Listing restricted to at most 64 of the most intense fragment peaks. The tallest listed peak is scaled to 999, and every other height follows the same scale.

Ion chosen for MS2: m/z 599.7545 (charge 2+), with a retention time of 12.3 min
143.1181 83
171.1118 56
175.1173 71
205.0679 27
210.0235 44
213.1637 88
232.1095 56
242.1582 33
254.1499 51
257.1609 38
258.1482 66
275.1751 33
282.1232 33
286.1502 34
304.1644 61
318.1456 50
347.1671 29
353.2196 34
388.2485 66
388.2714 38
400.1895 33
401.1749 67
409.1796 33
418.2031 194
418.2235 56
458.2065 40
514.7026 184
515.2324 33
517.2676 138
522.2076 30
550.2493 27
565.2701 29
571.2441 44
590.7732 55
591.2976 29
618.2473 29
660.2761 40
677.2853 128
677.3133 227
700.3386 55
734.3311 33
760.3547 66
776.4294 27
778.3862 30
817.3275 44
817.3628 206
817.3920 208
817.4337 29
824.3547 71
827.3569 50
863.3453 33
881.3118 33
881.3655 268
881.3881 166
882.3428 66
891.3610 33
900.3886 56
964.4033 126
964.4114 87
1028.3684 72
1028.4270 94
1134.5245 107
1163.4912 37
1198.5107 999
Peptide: GLM[Oxidation]GM[Oxidation]C[Carbamidomethyl]VNER
P(correct): 0.99
Elemental formula: C45H79N15O17S3; Cleavages seen: 9 of 9; From protein: Peptidyl-prolyl cis-trans isomerase FKBP10 (Fkbp10, Q61576); Protein positions: 104-113; Organism: Mus musculus; Precursor neutral mass: 1197.494 Da
Labelled peaks: 175.1173 y1 | 304.1644 y2 | 418.2031 y3 | 517.2676 y4 | 677.3133 y5 | 824.3547 y6 | 881.3655 y7 | 514.7026 y8^2+ | 571.2441 y9^2+ | 171.1118 b2 | 318.1456 b3 | 522.2076 b5 | 286.1502 y2-H2O | 400.1895 y3-H2O | 401.1749 y3-NH3 | 660.2761 y5-NH3 | 817.3628 y7-CH4SO | 863.3453 y7-H2O | 964.4033 y8-CH4SO | 254.1499 b3-CH4SO | 458.2065 b5-CH4SO | 143.1181 a2 | 1198.5107 precursor

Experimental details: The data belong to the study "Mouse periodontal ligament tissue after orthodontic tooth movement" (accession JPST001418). In terms of species, the sample is from Mus musculus. Sample details: strain: C57BL/6J; material: periodontal ligament, distal side (tension); treatment: orthodontic tooth movement (Ni-Ti coil spring, 25 gf); time: 14 days. Peptides were produced with trypsin as the protease. Instrument of acquisition: TripleTOF 5600.